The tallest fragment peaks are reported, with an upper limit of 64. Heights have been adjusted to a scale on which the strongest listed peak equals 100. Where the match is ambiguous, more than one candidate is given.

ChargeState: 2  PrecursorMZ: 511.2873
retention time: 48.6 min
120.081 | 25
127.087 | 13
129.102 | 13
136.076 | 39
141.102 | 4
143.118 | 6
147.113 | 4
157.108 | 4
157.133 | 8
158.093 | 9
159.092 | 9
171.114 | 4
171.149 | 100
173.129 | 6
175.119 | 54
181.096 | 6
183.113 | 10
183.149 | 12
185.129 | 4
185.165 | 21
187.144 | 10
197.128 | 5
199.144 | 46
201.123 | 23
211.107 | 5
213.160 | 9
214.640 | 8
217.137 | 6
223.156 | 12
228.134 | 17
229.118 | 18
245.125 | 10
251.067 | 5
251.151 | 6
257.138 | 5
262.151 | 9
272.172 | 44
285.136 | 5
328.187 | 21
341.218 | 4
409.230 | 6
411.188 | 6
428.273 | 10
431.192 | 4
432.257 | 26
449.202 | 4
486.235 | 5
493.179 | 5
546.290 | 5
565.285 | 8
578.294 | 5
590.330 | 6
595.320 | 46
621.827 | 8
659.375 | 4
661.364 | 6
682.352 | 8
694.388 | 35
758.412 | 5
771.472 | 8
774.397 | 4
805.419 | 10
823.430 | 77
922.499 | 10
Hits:
  VVEVYGISR [very high]
PTMs: none
Calculated monoisotopic mass: 1020.5604 Da
Mass error: -0.3 ppm
Intensity explained: 62%
Species: Salpingoeca rosetta
Measured neutral mass: 1020.560 Da
Identified fragments: a2 = 171.149 | y7 = 823.430 | y1 = 175.119 | b2 = 199.144 | y5 = 595.320 | imm(Y) = 136.076 | y6 = 694.388 | y4 = 432.257 | IS internal = 201.123 | b3 = 328.187 | VE internal = 229.118 | IS-H2O internal = 183.113 | y8 = 922.499 | y2-NH3 = 245.125 | y7-H2O = 805.419 | y2 = 262.151 | y1-NH3 = 158.093 | GI-CO internal = 143.118 | IS-CO internal = 173.129 | y5-NH3 = 578.294 | VE-H2O internal = 211.107 | GI internal = 171.114 | EVYG internal = 449.202 | y1-H2O = 157.108

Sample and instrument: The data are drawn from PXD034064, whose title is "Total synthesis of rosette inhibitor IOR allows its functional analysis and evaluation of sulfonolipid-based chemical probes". Digested with trypsin.